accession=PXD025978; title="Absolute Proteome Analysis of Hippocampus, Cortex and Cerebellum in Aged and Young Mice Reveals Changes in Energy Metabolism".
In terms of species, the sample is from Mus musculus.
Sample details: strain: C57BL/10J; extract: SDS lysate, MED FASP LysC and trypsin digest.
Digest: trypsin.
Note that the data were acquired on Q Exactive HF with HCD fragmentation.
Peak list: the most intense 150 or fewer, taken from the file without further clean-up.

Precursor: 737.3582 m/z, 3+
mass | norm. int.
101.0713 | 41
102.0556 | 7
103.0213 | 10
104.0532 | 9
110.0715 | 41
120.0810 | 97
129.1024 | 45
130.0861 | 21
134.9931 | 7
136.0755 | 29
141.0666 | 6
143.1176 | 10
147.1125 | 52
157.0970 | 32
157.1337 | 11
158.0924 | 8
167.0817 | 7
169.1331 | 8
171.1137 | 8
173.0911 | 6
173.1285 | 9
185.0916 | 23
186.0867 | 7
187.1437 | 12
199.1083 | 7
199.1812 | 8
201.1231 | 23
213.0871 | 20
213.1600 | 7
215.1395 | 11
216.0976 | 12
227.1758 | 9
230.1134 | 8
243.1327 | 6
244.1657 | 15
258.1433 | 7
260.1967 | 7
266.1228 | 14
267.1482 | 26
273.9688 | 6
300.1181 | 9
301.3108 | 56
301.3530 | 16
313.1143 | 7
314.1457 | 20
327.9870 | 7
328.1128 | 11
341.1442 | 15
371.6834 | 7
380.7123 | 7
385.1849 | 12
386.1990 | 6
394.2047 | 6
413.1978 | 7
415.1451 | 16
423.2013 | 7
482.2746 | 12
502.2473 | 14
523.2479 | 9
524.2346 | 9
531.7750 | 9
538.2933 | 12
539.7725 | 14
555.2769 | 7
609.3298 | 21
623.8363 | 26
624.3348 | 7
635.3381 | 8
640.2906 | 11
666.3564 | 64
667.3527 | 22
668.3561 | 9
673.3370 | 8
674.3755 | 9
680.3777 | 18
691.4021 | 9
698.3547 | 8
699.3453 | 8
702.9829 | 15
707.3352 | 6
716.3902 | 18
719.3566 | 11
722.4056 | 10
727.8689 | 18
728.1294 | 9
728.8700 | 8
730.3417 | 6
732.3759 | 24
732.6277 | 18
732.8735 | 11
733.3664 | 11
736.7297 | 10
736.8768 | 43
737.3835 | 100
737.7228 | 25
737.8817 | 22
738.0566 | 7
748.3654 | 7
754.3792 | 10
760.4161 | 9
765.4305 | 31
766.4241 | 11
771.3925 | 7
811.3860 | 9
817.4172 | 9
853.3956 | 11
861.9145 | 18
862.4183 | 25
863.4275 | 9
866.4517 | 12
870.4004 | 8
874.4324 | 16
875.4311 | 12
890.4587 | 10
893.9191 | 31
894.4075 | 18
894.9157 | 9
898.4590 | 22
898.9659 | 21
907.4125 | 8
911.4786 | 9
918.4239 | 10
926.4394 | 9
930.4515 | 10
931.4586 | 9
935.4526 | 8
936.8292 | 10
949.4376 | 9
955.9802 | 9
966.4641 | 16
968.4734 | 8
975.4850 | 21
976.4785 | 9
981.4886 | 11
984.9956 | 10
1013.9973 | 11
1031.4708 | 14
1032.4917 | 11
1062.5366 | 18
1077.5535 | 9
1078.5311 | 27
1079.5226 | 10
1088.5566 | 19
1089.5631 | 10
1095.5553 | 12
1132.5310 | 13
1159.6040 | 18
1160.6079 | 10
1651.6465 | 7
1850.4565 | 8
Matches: no reliable match
Observed mass: 2209.053 Da